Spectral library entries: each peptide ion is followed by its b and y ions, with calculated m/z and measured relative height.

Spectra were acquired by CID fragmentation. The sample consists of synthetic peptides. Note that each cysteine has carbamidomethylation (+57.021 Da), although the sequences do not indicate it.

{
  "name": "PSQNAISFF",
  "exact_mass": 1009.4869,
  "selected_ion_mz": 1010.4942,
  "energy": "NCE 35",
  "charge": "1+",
  "data": [[313.155, 16, "y2"], [400.187, 2, "y3"], [427.194, 26, "b4"], [498.231, 59, "b5"], [513.271, 2, "y4"], [584.308, 3, "y5"], [611.315, 99, "b6"], [698.347, 39, "b7"], [826.409, 8, "y7"], [845.415, 100, "b8"], [913.441, 3, "y8"]]
}

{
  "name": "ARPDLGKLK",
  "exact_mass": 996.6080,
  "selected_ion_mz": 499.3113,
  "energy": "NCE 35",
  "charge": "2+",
  "data": [[147.113, 7, "y1"], [228.146, 18, "b2"], [260.197, 27, "y2"], [325.198, 1, "b3"], [369.716, 8, "b7²⁺"], [385.742, 22, "y7²⁺"], [388.292, 4, "y3"], [426.259, 65, "b8²⁺"], [440.225, 100, "b4"], [445.313, 6, "y4"], [463.793, 10, "y8²⁺"], [553.309, 10, "b5"], [558.397, 72, "y5"], [610.331, 25, "b6"], [673.424, 3, "y6"], [738.426, 90, "b7"], [770.477, 40, "y7"], [851.510, 34, "b8"]]
}

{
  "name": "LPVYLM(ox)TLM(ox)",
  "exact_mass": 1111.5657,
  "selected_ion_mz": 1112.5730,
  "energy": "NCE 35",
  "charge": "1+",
  "data": [[380.185, 2, "y3"], [473.276, 20, "b4"], [527.220, 14, "y4"], [586.360, 24, "b5"], [640.304, 14, "y5"], [733.395, 55, "b6"], [803.368, 18, "y6"], [834.443, 56, "b7"], [902.436, 8, "y7"], [947.527, 100, "b8"], [999.489, 8, "y8"]]
}

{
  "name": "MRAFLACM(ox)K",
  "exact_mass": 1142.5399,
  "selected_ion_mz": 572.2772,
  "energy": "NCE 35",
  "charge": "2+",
  "data": [[288.149, 19, "b2"], [294.148, 17, "y2"], [345.691, 12, "b6²⁺"], [359.186, 27, "b3"], [425.707, 12, "b7²⁺"], [428.706, 2, "y7²⁺"], [454.179, 33, "y3"], [499.224, 15, "b8²⁺"], [506.254, 35, "b4"], [506.757, 12, "y8²⁺"], [525.216, 38, "y4"], [619.338, 73, "b5"], [638.300, 19, "y5"], [690.376, 100, "b6"], [785.368, 33, "y6"], [850.406, 79, "b7"], [856.406, 42, "y7"], [997.442, 50, "b8"]]
}

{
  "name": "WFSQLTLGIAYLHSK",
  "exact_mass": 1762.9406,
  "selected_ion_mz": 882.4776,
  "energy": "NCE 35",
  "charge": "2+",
  "data": [[334.155, 8, "b2"], [371.204, 15, "y3"], [421.187, 6, "b3"], [444.751, 1, "y8²⁺"], [484.288, 18, "y4"], [501.293, 2, "y9²⁺"], [549.246, 5, "b4"], [551.816, 3, "y10²⁺"], [608.358, 7, "y11²⁺"], [647.351, 47, "y5"], [662.330, 16, "b5"], [672.388, 10, "y12²⁺"], [715.904, 45, "y13²⁺"], [718.388, 78, "y6"], [763.377, 11, "b6"], [765.909, 10, "b13²⁺"], [789.438, 25, "y14²⁺"], [809.425, 7, "b14²⁺"], [831.472, 29, "y7"], [876.461, 2, "b7"], [888.494, 61, "y8"], [933.483, 10, "b8"], [1001.578, 59, "y9"], [1046.567, 18, "b9"], [1102.625, 100, "y10"], [1117.604, 12, "b10"], [1215.710, 40, "y11"], [1280.667, 7, "b11"], [1343.768, 9, "y12"], [1393.751, 8, "b12"], [1430.800, 36, "y13"], [1530.810, 20, "b13"], [1577.869, 2, "y14"], [1617.842, 8, "b14"]]
}